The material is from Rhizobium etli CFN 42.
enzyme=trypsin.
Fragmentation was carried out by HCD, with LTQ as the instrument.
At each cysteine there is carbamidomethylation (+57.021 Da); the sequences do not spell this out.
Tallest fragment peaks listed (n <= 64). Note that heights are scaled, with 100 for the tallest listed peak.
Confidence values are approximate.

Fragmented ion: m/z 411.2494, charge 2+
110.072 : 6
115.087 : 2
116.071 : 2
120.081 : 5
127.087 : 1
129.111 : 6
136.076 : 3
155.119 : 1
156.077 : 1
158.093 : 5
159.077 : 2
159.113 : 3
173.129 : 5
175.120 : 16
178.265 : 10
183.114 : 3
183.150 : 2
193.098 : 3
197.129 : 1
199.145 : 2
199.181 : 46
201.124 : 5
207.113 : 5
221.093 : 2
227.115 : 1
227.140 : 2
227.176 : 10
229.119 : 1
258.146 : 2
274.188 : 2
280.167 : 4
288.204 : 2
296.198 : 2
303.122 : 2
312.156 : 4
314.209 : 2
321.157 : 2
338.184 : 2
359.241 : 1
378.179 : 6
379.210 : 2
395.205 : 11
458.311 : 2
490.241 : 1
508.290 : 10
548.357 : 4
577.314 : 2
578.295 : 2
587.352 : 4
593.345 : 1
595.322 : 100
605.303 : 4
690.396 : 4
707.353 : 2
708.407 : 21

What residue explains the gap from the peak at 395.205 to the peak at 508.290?
The peaks are 113.085 apart, matching leucine or isoleucine (L/I) with residue mass 113.084.

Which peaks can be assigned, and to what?
y1 at 175.120, y2 at 338.184, y3 at 395.205, y4 at 508.290, y5 at 595.322, y6 at 708.407, b2 at 227.176, b3 at 314.209, y1-17 at 158.093, y2-17 at 321.157, y3-17 at 378.179, y5-18 at 577.314, y5-17 at 578.295, y6-18 at 690.396, b3-18 at 296.198, a2 at 199.181, internal-LS-28 at 173.129, internal-LS-18 at 183.114, internal-GY-28 at 193.098, internal-LS at 201.124, internal-GY at 221.093, internal-SIG at 258.146, imm Y at 136.076

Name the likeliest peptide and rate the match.
LLSIGYR (prob. 99%)